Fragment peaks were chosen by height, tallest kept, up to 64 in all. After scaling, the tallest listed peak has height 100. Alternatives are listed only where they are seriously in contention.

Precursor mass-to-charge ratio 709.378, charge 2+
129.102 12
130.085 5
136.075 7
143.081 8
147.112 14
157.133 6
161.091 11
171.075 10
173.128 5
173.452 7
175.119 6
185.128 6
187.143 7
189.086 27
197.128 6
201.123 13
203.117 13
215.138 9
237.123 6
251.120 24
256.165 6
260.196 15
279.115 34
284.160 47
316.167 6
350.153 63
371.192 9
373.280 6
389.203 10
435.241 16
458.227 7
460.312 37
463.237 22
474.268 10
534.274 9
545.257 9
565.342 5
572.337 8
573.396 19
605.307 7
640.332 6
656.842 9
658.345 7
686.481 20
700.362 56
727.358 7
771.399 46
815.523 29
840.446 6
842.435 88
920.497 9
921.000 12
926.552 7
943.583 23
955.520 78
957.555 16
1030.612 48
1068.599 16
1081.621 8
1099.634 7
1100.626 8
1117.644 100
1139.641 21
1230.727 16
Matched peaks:
  175.12 y1 +R
  474.27 y4 +GLE
  700.36 y6 +PE
  771.40 y7 +A
  842.44 y8 +A
  955.52 y9 +I
  1068.60 y10 +I
  1139.64 y11 +A
  279.12 b2 +FM
  350.15 b3 +A
  463.24 b4 +I
  251.12 a2
  435.24 a4
  256.17 internal IAA
  316.17 internal MAI
Potential peptides:
1. FMAIIAAPEGLER - 99%
PTMs: none
Chemical formula: C64H104N16O18S
Theoretical neutral mass: 1416.7435 Da
Matched intensity: 41%
Bonds covered: 8 of 12
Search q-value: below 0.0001
Measured neutral mass: 1416.741 Da
Probably co-isolated: STISSQEIISIIK (2+), giving y1 147.11, b2 189.09, y2 260.20, y3 373.28, b4 389.20, y4 460.31, y5 573.40, y6 686.48, y7 815.52, y8 943.58, y9 1030.61, y10 1117.64, y11 1230.73

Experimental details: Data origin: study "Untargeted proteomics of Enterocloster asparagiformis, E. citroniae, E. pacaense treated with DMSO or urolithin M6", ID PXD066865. Sample conditions: material: cell lysate; treatment: vehicle (DMSO); time: 4 h. Proteolysis: trypsin. Tandem mass spectra were obtained on Orbitrap Fusion.